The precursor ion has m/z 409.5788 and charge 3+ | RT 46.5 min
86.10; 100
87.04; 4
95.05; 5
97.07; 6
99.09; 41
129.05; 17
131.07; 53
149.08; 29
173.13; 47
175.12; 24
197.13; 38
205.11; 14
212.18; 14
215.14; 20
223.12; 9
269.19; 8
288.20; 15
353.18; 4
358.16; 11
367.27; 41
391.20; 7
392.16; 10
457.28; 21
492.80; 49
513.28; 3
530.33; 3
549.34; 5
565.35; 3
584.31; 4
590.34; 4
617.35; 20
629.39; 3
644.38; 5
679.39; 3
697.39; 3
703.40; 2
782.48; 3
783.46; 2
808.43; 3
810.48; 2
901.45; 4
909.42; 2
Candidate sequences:
1. EVQRIAELLR, 0.99
Modifications: none; Chemical formula: C53H95N17O16; Calculated monoisotopic mass: 1225.7143 Da; Error: +0.2 ppm; Share of listed intensity explained: 24%; Bonds covered: 5 of 9; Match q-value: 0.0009; Precursor neutral mass: 1225.715 Da
Identified fragments:
m/z 86.10: Imm-L/I
m/z 175.12: y1
m/z 288.20: y2
m/z 513.28: b4
m/z 530.33: y4
m/z 549.34: y9^2
m/z 679.39: b6-H2O
m/z 697.39: b6
m/z 808.43: b7-H2O

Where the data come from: Species: Plasmodium falciparum 3D7. Recorded for this sample: strain: 3D7. For digestion, trypsin was used. Instrument used: Q Exactive HF-X. Fragmentation used: HCD.